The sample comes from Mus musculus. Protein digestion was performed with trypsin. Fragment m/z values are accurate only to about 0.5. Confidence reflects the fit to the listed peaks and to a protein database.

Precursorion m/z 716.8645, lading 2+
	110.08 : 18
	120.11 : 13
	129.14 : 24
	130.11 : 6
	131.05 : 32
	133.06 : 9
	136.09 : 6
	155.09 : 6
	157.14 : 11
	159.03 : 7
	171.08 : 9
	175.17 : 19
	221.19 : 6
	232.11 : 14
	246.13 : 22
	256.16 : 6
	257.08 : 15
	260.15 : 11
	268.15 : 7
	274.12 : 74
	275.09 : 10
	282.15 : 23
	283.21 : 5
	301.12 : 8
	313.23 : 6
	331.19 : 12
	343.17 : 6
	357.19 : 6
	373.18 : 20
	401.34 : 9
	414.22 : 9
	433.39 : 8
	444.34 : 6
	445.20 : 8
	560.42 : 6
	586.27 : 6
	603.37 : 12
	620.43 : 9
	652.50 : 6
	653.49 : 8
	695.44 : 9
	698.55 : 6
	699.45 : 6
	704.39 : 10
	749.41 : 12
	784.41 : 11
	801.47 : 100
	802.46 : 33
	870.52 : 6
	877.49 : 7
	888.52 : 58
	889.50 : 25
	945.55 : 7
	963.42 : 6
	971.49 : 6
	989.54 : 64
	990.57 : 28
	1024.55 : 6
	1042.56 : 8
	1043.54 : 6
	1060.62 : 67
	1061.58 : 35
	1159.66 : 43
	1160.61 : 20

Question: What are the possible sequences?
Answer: SGKLGEQC(+57.02)EAVVR
Assignment confidence: almost certain

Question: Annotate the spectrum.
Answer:
| m/z | ion |
|---|---|
| 175.17 | y1+ |
| 274.12 | y2+ |
| 373.18 | y3+ |
| 444.34 | y4+ |
| 990.57 | y8+ |
| 1160.61 | y10+ |
| 989.54 | b9+ |
| 1060.62 | b10+ |
| 1159.66 | b11+ |
| 157.14 | y1-H2O+ |
| 256.16 | b3-NH3+ |
| 971.49 | b9-H2O+ |
| 1042.56 | b10-H2O+ |
| 1061.58 | b10+ isotope |